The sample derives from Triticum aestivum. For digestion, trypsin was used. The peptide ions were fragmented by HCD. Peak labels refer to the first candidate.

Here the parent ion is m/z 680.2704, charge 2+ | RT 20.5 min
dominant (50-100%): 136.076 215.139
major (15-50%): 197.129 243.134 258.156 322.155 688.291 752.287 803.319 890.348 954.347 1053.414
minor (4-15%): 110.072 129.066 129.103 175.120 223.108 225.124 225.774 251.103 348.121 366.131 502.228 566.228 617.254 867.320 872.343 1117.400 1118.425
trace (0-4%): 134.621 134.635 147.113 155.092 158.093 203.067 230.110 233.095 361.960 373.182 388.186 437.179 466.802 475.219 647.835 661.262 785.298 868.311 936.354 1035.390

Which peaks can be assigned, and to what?
175.120 y1
322.155 y2
437.179 y3
566.228 y4
752.287 y6
867.320 y7
954.347 y8
1117.400 y9
243.134 b2
158.093 y1-NH3
258.156 y2-CH4SO
373.182 y3-CH4SO
502.228 y4-CH4SO
617.254 y5-CH4SO
688.291 y6-CH4SO
803.319 y7-CH4SO
890.348 y8-CH4SO
936.354 y8-H2O
1053.414 y9-CH4SO
225.124 b2-H2O
388.186 b3-H2O
475.219 b4-H2O
215.139 a2
203.067 int(SD)
223.108 int(YS-CO)
233.095 int(YS-H2O)
251.103 int(YS)
348.121 int(YSD-H2O)
366.131 int(YSD)
136.076 Imm-Y

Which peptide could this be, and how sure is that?
EIYSDADEDM[+15.9949]R, 0.99

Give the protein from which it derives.
Protein SGT1 homolog (A0A3B6GRW0), residues 371 to 381 (shared; other genes: 9).

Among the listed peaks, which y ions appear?
y1, y2, y3, y4, y6, y7, y8 and y9.

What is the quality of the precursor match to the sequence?
The calculated m/z comes out at 680.2721, for an error of -2.5 ppm.